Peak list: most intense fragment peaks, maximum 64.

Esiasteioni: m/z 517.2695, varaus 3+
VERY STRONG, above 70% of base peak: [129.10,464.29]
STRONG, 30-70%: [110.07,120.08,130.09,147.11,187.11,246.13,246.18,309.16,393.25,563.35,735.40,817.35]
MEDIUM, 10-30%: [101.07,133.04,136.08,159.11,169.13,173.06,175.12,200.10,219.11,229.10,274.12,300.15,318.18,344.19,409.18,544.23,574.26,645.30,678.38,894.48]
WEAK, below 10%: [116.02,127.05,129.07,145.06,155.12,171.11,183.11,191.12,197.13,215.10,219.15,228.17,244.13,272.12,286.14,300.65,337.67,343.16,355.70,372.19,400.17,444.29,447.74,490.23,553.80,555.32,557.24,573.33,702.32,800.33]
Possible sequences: {"(+42.01)-KC(+57.02)LKDGAGDVAFVK": "fairly high, 90%"}
Mods: acetylation on the N-terminus and carbamidomethylation on C2 | Theoretical neutral mass: 1548.7970 Da | Error: -6.7 ppm | Intensity explained: 48% | Backbone bonds with an ion: 9 of 13 | Protein match: Serotransferrin (TF, P02787) | Residues: 212-225 | Taxon: Homo sapiens | Observed mass: 1548.787 Da
Peaks accounted for:
mz,ion
464.29,y4
129.10,y1-H2O
147.11,y1
246.18,y2
120.08,Imm-F
393.25,y3
563.35,y5
735.40,y7
130.09,y1-NH3
133.04,Imm-C(cam)
318.18,int. VAF
678.38,y6
343.16,int. AGDV
286.14,int. DVA
272.12,int. GDV
553.80,y11^2+
372.19,int. KDGA
197.13,y3^2+
228.17,y2-H2O
171.11,b1

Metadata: Derived from Homo sapiens. Method used for fragmentation: HCD.